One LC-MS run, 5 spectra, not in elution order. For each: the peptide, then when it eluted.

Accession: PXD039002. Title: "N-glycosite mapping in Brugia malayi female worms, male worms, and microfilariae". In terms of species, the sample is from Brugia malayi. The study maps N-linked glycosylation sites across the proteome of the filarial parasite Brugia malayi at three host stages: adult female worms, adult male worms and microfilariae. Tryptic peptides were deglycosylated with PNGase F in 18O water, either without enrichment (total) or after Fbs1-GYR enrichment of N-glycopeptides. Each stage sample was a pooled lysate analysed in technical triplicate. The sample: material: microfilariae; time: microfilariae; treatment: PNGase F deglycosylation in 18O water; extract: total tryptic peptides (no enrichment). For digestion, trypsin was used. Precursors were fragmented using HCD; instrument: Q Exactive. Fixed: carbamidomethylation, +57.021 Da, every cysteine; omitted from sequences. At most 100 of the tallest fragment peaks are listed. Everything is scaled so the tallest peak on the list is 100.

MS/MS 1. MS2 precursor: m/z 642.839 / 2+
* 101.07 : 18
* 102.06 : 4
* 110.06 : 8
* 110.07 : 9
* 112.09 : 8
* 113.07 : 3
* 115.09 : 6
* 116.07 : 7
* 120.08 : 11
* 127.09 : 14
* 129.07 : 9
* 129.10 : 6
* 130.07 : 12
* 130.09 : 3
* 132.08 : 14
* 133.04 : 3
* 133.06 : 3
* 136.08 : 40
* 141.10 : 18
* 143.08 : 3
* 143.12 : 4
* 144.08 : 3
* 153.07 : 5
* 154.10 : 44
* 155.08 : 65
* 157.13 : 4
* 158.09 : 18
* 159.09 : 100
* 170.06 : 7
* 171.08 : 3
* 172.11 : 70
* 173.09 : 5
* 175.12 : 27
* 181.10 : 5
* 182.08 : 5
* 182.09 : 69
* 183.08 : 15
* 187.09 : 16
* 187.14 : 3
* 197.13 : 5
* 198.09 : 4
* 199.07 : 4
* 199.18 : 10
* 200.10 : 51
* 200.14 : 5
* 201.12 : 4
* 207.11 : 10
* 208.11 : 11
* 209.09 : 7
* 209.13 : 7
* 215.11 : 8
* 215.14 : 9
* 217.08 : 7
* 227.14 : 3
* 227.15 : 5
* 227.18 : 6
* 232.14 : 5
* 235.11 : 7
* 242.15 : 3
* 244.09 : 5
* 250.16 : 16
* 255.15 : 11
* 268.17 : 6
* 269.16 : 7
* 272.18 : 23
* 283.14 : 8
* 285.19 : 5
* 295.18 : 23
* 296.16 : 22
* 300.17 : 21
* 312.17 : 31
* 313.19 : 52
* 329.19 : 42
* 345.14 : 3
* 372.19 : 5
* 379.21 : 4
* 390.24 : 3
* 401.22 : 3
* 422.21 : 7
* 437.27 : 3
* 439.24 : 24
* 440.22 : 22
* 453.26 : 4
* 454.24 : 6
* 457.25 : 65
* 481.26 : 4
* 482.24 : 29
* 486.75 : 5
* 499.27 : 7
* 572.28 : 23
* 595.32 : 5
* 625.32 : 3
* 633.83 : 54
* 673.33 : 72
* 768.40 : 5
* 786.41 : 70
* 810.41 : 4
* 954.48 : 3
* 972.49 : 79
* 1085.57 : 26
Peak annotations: y(1) at 175.12; y(2) at 232.14; y(3) at 329.19; y(4) at 457.25; y(5) at 572.28; y(6) at 673.33; y(7) at 786.41; y(8) at 972.49; y(8)(2+) at 486.75; y(9) at 1085.57; b(2) at 200.10; b(3) at 313.19; b(4) at 499.27; y(1)-NH3 at 158.09; y(2)-NH3 at 215.11; y(3)-NH3 at 312.17; y(4)-H2O at 439.24; y(4)-NH3 at 440.22; y(7)-H2O at 768.40; y(8)-H2O at 954.48; b(2)-H2O at 182.09; b(2)-NH3 at 183.08; b(3)-H2O at 295.18; b(3)-NH3 at 296.16; b(4)-H2O at 481.26; b(4)-NH3 at 482.24; b(5)-NH3 at 595.32; b(7)-H2O at 810.41; a(1) at 101.07; a(2) at 172.11; a(3) at 285.19; p-H2O(2+) at 633.83; internal PG-CO at 127.09; internal PG at 155.08; internal LT-CO at 187.14; internal LT-H2O at 197.13; internal TD-H2O at 199.07; internal LT at 215.14; internal TD at 217.08; internal DQ at 244.09; internal IW-CO at 272.18; internal QPG at 283.14; internal IW at 300.17; internal TDQ at 345.14; internal WLT at 401.22; immonium R-NH3 at 112.09; immonium W at 159.09
Hits:
1. QAIWLTDQPGR [99%]
Recorded at 60.1 min

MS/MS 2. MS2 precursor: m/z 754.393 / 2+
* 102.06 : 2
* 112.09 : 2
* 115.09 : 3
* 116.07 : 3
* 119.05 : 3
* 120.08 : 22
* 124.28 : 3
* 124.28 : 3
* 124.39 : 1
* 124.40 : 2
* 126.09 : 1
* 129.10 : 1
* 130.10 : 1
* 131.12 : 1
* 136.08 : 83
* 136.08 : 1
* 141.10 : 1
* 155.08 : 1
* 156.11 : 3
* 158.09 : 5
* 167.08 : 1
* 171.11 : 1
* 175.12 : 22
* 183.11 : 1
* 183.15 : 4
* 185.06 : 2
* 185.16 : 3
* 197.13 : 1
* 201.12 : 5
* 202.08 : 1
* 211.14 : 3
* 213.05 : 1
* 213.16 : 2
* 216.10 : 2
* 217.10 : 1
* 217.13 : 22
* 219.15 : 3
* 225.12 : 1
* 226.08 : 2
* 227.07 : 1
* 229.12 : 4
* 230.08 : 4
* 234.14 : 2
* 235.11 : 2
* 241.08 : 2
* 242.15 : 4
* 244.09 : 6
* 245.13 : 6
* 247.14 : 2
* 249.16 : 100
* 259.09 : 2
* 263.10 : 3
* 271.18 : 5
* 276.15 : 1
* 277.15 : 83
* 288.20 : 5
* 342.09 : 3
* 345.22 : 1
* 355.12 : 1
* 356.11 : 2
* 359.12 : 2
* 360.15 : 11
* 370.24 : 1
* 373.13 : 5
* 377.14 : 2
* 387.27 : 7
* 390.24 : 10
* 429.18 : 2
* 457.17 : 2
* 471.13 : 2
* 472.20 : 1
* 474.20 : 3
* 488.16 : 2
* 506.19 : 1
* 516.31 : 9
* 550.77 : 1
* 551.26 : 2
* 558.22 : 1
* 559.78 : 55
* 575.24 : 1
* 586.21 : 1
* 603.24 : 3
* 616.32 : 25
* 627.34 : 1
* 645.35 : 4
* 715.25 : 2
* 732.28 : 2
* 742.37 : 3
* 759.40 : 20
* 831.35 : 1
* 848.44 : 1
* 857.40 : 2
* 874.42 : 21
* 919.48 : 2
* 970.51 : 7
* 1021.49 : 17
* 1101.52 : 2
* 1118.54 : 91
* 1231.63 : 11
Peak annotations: y(1) at 175.12; y(2) at 288.20; y(3) at 387.27; y(4) at 516.31; y(5) at 645.35; y(6) at 759.40; y(7) at 874.42; y(8) at 1021.49; y(9) at 1118.54; y(9)(2+) at 559.78; y(10) at 1231.63; y(10)(2+) at 616.32; b(2) at 277.15; b(3) at 390.24; y(1)-NH3 at 158.09; y(2)-NH3 at 271.18; y(3)-NH3 at 370.24; y(5)-H2O at 627.34; y(6)-NH3 at 742.37; y(7)-NH3 at 857.40; y(9)-NH3 at 1101.52; y(9)-H2O(2+) at 550.77; y(9)-NH3(2+) at 551.26; a(2) at 249.16; internal LP-CO at 183.15; internal VL-CO at 185.16; internal EV-CO at 201.12; internal DN-CO at 202.08; internal LP at 211.14; internal VL at 213.16; internal NE-CO at 216.10; internal PF-CO at 217.13; internal NE-H2O at 226.08; internal EV at 229.12; internal DN at 230.08; internal FD-CO at 235.11; internal EE-H2O at 241.08; internal NE at 244.09; internal PF at 245.13; internal EE at 259.09; internal FD at 263.10; internal NEE-H2O at 355.12; internal DNE at 359.12; internal PFD at 360.15; internal NEE at 373.13; internal FDN at 377.14; internal NEEV at 472.20; internal PFDN at 474.20; internal DNEE at 488.16; internal FDNE at 506.19; internal PFDNE at 603.24; internal PFDNEE at 732.28; immonium E at 102.06; immonium R-NH3 at 112.09; immonium F at 120.08; immonium Y at 136.08
Hits:
1. IYLPFDNEEVLR [99%]
Recorded at 96.2 min

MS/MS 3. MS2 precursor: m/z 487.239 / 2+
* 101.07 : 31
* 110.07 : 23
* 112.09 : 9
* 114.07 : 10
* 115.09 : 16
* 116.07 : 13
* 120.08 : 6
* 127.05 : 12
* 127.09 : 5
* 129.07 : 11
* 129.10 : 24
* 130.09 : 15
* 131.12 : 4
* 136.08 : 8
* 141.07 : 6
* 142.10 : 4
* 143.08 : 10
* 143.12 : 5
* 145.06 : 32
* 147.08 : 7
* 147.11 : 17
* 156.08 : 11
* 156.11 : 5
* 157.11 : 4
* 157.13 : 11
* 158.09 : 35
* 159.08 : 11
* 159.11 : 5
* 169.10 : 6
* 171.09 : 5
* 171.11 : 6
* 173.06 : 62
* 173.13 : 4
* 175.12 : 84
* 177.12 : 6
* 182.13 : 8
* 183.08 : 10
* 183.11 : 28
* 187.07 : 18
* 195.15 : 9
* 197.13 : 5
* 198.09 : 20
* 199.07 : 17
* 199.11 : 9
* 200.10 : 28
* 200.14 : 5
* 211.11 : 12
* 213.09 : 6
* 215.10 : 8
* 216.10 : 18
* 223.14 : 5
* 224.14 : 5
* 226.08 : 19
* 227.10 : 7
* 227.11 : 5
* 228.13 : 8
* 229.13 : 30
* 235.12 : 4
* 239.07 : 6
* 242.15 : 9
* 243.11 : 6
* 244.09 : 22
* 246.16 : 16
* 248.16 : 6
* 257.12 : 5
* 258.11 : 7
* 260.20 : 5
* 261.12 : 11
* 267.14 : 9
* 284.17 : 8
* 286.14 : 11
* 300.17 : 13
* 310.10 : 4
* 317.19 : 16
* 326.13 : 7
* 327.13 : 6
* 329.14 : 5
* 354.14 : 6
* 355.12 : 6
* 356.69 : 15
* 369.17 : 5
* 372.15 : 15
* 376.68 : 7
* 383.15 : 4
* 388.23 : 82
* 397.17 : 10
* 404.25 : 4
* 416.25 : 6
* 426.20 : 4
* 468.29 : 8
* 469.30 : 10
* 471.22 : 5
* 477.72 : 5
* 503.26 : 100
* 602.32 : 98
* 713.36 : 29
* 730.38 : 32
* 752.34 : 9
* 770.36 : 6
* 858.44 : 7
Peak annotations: y(1) at 175.12; y(2) at 246.16; y(3) at 317.19; y(4) at 388.23; y(5) at 503.26; y(6) at 602.32; y(7) at 730.38; y(9) at 858.44; b(2) at 173.06; b(3) at 244.09; b(4) at 372.15; b(5) at 471.22; y(1)-H2O at 157.11; y(1)-NH3 at 158.09; y(2)-NH3 at 229.13; y(3)-NH3 at 300.17; y(7)-NH3 at 713.36; y(7)-H2O(2+) at 356.69; b(3)-H2O at 226.08; b(4)-H2O at 354.14; b(4)-NH3 at 355.12; a(2) at 145.06; a(3) at 216.10; internal AA-CO at 115.09; internal GA at 129.07; internal AA at 143.08; internal DA-CO at 159.08; internal DA at 187.07; internal AQ at 200.10; internal QV-CO at 200.14; internal VD at 215.10; internal QV at 228.13; internal GAQ at 257.12; internal DAA at 258.11; internal VDA at 286.14; internal DAAA at 329.14; immonium Q at 101.07; immonium R-NH3 at 112.09
Hits:
1. N(+0.98)GAQVDAAAR [99%]
Recorded at 21.7 min

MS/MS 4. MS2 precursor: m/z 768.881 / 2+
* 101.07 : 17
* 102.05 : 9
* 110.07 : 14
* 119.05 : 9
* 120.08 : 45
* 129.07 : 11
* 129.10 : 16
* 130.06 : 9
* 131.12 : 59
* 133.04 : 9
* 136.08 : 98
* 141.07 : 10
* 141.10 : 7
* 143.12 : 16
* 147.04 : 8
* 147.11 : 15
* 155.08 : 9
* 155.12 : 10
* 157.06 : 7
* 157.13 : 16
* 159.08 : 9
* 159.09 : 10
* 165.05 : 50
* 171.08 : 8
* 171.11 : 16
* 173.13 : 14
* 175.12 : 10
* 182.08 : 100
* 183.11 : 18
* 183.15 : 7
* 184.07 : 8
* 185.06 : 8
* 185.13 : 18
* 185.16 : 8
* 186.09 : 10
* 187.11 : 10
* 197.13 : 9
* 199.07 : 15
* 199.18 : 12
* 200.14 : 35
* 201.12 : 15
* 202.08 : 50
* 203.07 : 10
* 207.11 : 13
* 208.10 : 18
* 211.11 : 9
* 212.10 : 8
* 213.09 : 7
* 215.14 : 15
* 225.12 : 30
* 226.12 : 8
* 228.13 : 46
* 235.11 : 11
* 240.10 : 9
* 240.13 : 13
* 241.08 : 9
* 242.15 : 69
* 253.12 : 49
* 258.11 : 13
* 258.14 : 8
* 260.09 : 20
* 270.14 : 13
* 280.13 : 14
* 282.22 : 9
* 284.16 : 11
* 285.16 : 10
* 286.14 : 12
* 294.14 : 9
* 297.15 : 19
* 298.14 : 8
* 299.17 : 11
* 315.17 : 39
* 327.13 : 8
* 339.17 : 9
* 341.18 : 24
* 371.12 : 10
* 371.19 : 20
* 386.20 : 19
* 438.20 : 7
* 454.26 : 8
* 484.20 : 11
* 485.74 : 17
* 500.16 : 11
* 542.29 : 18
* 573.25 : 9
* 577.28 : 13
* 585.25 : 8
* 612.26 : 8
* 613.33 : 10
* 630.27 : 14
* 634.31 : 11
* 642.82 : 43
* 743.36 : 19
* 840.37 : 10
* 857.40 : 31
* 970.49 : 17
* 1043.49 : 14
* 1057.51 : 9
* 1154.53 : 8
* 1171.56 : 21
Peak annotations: y(1) at 182.08; y(2) at 253.12; b(2) at 242.15; b(3) at 371.19; b(5) at 573.25; b(6) at 630.27; b(7) at 743.36; b(8) at 857.40; b(9) at 970.49; b(10) at 1057.51; b(11) at 1171.56; y(2)-H2O at 235.11; b(2)-NH3 at 225.12; b(6)-H2O at 612.26; b(8)-NH3 at 840.37; b(11)-NH3 at 1154.53; internal SDG at 260.09; internal GLN at 285.16; internal DGL at 286.14; internal NLS-H2O at 297.15; internal NLA at 299.17; internal NLS at 315.17; internal SNLA at 386.20; immonium Q at 101.07; immonium E at 102.05; immonium Y at 136.08
Hits:
1. LQESDGLNLSNLAY [99%]
Recorded at 97.5 min

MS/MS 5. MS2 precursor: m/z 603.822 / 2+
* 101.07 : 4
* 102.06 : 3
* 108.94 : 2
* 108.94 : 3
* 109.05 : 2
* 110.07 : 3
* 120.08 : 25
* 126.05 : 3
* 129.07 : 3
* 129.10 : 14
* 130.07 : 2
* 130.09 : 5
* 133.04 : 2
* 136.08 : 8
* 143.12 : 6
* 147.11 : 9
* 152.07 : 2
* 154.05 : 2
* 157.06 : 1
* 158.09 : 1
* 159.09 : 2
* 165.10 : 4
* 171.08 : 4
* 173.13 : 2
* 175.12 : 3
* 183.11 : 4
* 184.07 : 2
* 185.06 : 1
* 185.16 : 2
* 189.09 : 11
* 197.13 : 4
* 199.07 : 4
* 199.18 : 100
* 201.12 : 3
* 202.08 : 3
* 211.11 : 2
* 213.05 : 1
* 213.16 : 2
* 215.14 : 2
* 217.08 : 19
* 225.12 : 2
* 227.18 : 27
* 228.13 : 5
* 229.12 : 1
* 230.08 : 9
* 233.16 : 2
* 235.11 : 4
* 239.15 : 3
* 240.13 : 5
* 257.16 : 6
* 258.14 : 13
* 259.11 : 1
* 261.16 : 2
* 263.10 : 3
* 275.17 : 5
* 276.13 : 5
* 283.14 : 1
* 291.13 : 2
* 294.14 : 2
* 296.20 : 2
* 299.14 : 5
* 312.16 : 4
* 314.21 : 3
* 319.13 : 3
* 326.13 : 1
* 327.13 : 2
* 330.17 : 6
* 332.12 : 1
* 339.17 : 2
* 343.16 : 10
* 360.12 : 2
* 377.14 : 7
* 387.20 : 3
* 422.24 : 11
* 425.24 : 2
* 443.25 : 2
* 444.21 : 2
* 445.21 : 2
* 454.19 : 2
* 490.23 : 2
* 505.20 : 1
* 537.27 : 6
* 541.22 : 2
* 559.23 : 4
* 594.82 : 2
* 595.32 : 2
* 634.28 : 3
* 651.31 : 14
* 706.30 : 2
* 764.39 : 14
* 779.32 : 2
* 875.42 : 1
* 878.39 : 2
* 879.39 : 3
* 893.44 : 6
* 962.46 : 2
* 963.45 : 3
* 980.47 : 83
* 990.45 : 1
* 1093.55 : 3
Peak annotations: y(1) at 147.11; y(2) at 275.17; y(3) at 422.24; y(4) at 537.27; y(5) at 651.31; y(6) at 764.39; y(7) at 893.44; y(8) at 980.47; y(9) at 1093.55; b(2) at 227.18; b(3) at 314.21; b(4) at 443.25; y(1)-H2O at 129.10; y(1)-NH3 at 130.09; y(2)-H2O at 257.16; y(2)-NH3 at 258.14; y(5)-NH3 at 634.28; y(7)-H2O at 875.42; y(8)-H2O at 962.46; y(8)-NH3 at 963.45; b(3)-H2O at 296.20; b(4)-H2O at 425.24; a(2) at 199.18; p-H2O(2+) at 594.82; internal IS-CO at 173.13; internal IS-H2O at 183.11; internal SE-CO at 189.09; internal SE-H2O at 199.07; internal IS at 201.12; internal ND-CO at 202.08; internal SE at 217.08; internal IN at 228.13; internal ND at 230.08; internal DF-CO at 235.11; internal DF at 263.10; internal FQ at 276.13; internal ISE-H2O at 312.16; internal ISE at 330.17; internal IND at 343.16; internal NDF at 377.14; internal SEIN at 444.21; internal INDF at 490.23; internal NDFQ at 505.20; immonium Q at 101.07; immonium E at 102.06; immonium F at 120.08; p-H2O(2+) 13C at 595.32
Hits:
1. LISEINDFQK [99%]
Recorded at 57.0 min